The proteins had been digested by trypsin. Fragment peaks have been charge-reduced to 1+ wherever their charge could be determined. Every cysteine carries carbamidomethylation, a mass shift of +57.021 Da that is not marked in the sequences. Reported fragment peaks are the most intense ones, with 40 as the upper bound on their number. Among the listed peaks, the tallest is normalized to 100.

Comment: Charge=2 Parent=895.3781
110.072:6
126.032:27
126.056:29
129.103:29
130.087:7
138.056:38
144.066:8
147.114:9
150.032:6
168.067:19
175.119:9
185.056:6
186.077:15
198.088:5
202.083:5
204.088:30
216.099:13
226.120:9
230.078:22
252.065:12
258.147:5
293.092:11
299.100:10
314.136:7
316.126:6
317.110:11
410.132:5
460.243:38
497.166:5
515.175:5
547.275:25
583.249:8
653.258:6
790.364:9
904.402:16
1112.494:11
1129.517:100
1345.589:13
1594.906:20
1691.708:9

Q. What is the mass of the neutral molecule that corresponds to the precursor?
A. Subtract 1.00728 from the m/z and multiply the result by 2: 1788.742 Da.

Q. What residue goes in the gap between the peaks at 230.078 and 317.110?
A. Here the gap is 87.032, a match for serine (S) with its residue mass of 87.032.

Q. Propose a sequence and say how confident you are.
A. DNSQSEPQNNESPSEK (prob. 99%)

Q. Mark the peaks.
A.
ion	m/z
y1-H2O	129.103
y1-NH3	130.087
y1	147.114
internal-SQ-H2O	198.088
a2	202.083
internal-SQ	216.099
internal-PQ	226.120
b2	230.078
y2-H2O	258.147
b3-H2O	299.100
internal-SEP	314.136
b3	317.110
y4	460.243
b5-NH3	515.175
y5	547.275
internal-PQNNE	583.249
y7	790.364
y8	904.402
y10-NH3	1112.494
y10	1129.517
y12	1345.589

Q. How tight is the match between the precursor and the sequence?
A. Error +1.0 ppm vs. calculated m/z 895.3772.

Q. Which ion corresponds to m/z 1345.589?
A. mz=1345.589; ion=y12; description=the last 12 residues (SEPQNNESPSEK), charge 1+

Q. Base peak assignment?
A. For m/z 1129.517, the assignment is y10: the last 10 residues (PQNNESPSEK), charge 1+.

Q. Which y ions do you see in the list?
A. y1, y4, y5, y7, y8, y10 and y12.